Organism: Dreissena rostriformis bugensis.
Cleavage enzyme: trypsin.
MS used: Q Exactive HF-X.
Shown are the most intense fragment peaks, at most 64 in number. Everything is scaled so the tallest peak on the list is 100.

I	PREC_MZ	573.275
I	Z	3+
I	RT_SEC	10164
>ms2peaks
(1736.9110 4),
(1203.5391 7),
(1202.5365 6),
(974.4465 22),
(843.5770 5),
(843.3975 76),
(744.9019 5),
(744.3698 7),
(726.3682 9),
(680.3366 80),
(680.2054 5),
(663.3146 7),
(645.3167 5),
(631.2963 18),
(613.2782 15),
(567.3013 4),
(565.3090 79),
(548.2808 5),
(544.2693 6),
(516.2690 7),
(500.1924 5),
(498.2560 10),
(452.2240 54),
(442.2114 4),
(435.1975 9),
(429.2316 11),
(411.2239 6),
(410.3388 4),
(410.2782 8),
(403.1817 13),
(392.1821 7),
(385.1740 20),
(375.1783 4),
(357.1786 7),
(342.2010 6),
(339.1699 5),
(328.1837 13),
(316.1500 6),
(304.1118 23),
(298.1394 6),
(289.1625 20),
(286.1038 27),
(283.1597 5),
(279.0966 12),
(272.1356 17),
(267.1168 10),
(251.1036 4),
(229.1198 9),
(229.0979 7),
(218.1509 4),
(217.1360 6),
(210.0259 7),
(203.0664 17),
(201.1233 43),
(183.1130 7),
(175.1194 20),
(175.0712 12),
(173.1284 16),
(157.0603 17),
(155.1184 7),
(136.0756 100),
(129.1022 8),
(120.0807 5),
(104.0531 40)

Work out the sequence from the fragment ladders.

In neutral form, the 3+ precursor at m/z 573.275 has a mass of 1716.803 Da.

y ladder, read from the C-terminal end, beginning with water plus a proton (19.018):
y1 175.1194: +156.1016 = R
y2 289.1625: +114.0431 = N
y3 452.2240: +163.0615 = Y
y4 565.3090: +113.0850 = L/I
y5 680.3366: +115.0276 = D
y6 843.3975: +163.0609 = Y
y7 974.4465: +131.0490 = M
Step from the last y ion to MH+: 743.36 = a gap, left open

b series, N-terminal end first, starting from the mass of a proton (1.007):
b2 203.0664: +202.0591 = maybe A + M, or D + S; order not shown
b3 304.1118: +101.0454 = T
b4 403.1817: +99.0699 = V
b5 516.2690: +113.0873 = L/I
b6 631.2963: +115.0273 = D
b7 744.3698: +113.0735 = L/I

From these steps alone: [gap 202.0591]TVLDLMYDLYNR. I and L are not distinguished.

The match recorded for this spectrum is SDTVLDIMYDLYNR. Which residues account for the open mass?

Gap 202.0591 -> SD (202.059)
The peptide's calculated mass is 1716.803 Da.

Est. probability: 99%
Fragment annotation: y1 at 175.12 | y2 at 289.16 | y3 at 452.22 | y4 at 565.31 | y4²⁺ at 283.16 | y5 at 680.34 | y6 at 843.40 | y7 at 974.45 | y8²⁺ at 544.27 | y9 at 1202.54 | b2 at 203.07 | b3 at 304.11 | b4 at 403.18 | b5 at 516.27 | b6 at 631.30 | b7 at 744.37 | y2-NH3 at 272.14 | y3-NH3 at 435.20 | y4-NH3 at 548.28 | y5-NH3 at 663.31 | b3-H2O at 286.10 | b4-H2O at 385.17 | b5-H2O at 498.26 | b6-H2O at 613.28 | b7-H2O at 726.37 | a2 at 175.07 | TV-CO internal at 173.13 | TV-H2O internal at 183.11 | TV internal at 201.12 | LD internal at 229.12 | YD-CO internal at 251.10 | YD internal at 279.10 | DTV-H2O internal at 298.14 | DTV internal at 316.15 | LDI internal at 342.20 | YDL internal at 392.18 | DTVL internal at 429.23 | imm. M at 104.05 | imm. Y at 136.08 | y9 iso1 at 1203.54